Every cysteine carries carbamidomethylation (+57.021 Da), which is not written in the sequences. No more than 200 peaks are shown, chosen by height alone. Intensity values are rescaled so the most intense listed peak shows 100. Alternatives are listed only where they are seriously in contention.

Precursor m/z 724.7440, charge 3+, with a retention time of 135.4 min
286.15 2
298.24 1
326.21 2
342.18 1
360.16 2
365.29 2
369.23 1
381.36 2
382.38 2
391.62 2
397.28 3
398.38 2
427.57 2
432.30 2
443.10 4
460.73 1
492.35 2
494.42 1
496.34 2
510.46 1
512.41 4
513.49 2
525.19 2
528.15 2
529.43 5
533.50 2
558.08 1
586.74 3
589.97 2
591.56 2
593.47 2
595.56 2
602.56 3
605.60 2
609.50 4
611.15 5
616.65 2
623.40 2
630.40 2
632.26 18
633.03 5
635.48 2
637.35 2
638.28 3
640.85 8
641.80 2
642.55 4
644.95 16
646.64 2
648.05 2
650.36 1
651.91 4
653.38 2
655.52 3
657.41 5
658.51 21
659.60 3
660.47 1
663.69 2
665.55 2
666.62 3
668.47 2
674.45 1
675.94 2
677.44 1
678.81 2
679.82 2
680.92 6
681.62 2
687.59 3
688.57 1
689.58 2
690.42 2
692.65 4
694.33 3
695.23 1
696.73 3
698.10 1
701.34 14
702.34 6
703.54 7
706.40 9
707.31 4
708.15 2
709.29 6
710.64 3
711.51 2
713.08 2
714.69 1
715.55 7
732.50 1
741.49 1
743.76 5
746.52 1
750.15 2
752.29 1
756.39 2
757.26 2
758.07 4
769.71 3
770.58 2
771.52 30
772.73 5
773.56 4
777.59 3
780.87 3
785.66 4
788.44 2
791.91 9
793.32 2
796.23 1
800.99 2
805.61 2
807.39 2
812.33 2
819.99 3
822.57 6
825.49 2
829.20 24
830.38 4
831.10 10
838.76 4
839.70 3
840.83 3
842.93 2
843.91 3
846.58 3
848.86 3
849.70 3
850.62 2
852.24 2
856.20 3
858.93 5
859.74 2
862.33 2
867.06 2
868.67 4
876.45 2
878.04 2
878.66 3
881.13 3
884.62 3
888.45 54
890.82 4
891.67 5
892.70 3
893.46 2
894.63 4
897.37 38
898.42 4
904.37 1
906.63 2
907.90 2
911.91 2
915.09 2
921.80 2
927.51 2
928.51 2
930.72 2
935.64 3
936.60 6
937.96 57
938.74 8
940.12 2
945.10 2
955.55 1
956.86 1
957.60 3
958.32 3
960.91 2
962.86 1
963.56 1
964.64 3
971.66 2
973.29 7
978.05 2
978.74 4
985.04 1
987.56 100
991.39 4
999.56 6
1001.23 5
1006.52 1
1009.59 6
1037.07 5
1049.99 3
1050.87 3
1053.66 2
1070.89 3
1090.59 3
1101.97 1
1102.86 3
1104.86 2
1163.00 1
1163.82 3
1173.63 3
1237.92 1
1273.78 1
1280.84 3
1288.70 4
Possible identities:
#1 VVVVDDEK[+8.0142]PIADILEFNLK[+8.0142] 99%
Error: +1.9 ppm; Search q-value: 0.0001; Source protein: Transcriptional regulatory protein WalR (walR, A6QD57); Measured neutral mass: 2171.210 Da; Order not shown by the fragments: D6-K8, P9-A11, F16-K19
Annotation: 397.28 -> b4, 529.43 -> y4, 632.26 -> y11-H2O^2+ or y11-NH3^2+, 644.95 -> b12^2+, 658.51 -> y5, 659.60 -> y5 13C, 701.34 -> b13^2+, 771.52 -> y6, 831.10 -> y14^2+, 884.62 -> y7, 888.45 -> y15^2+, 937.96 -> y16^2+, 987.56 -> y17^2+, 999.56 -> y8, 1173.63 -> b11, 1280.84 -> y11, 1288.70 -> b12

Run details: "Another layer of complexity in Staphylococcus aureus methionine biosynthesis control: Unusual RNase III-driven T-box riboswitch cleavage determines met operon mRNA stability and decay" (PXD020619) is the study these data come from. The sample analysed here came from Staphylococcus aureus subsp. aureus str. Newman. Digestion protease: trypsin. How were the ions fragmented? By CID. Low-resolution MS/MS; allow 0.5 m/z on fragment masses.